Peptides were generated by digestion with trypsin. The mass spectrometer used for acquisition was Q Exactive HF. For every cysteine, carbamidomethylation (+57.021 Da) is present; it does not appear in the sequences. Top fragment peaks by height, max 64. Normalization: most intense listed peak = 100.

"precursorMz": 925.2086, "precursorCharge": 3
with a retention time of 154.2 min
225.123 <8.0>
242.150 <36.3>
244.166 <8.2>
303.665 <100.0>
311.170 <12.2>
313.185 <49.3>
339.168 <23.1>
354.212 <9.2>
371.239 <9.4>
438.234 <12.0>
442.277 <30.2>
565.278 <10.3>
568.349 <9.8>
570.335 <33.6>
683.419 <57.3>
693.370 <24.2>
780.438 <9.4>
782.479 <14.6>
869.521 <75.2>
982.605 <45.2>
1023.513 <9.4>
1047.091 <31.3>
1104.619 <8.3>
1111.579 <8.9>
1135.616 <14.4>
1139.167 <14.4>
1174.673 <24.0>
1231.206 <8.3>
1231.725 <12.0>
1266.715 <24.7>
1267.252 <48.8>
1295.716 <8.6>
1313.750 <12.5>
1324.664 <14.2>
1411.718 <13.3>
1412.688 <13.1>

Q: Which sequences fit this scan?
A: IQALAALPNREGLLSMLLSVLQAPVR
Probability correct: 99%

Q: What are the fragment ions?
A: 225.123 [b2-NH3], 242.150 [b2], 313.185 [b3], 354.212 [y3-NH3], 371.239 [y3], 442.277 [y4], 568.349 [b6], 570.335 [y5], 683.419 [y6], 782.479 [y7], 869.521 [y8], 982.605 [y9], 1047.091 [y19++], 1139.167 [y21++], 1174.673 [y22++], 1231.206 [y23++], 1266.715 [y24++], 1313.750 [y12]